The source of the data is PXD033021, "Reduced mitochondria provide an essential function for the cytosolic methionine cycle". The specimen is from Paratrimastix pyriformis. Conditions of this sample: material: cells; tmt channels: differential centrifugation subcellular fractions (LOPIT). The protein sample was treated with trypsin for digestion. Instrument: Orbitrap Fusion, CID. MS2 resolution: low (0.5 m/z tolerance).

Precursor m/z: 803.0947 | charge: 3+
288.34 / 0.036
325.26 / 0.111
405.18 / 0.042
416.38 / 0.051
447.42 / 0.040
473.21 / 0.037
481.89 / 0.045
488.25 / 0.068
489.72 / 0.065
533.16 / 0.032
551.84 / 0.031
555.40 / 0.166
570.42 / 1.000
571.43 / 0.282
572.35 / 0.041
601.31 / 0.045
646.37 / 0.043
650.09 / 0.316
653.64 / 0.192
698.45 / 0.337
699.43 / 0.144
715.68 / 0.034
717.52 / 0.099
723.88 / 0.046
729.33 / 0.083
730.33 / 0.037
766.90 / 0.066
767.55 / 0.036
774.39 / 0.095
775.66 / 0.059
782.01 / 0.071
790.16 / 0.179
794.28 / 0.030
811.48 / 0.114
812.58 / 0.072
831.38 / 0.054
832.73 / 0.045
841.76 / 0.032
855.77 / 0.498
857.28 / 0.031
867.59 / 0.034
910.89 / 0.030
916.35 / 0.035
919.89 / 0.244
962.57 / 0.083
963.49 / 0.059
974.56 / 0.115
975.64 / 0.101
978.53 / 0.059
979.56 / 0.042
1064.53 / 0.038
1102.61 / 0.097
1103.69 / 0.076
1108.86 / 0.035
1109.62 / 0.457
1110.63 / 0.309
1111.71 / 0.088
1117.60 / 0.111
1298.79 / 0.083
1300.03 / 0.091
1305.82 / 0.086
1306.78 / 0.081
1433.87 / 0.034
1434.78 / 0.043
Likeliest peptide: [TMT6plex]-ITTTQGM[Oxidation]MPVQYIQPGQIR 0.55; or [TMT6plex]-ITTTQGMM[Oxidation]PVQYIQPGQIR 0.45
Same sequence; the site is what is uncertain.
From protein: Saposin B-type domain-containing protein (PAPYR_2130, A0ABQ8UW07)
Residues: 225-243
Organism: Paratrimastix pyriformis
Observed mass: 2406.262 Da
Identified fragments under the best match:
288.34  y2
473.21  y4
551.84  y9++
555.40  b8++
570.42  y5
571.43  y5 isotope
601.31  y10++
646.37  b4
650.09  y11++
653.64  b10++
698.45  y6
699.43  y6 isotope
715.68  y12++
717.52  b11++
774.39  b5
790.16  b12-H2O++
811.48  y7
812.58  y7 isotope
831.38  b6
855.77  b13++
919.89  b14++
974.56  y8
978.53  b7
979.56  b7 isotope
1102.61  y9
1103.69  y9 isotope
1109.62  b8
1110.63  b8 isotope
1298.79  y11
1305.82  b10
1306.78  b10 isotope
1433.87  b11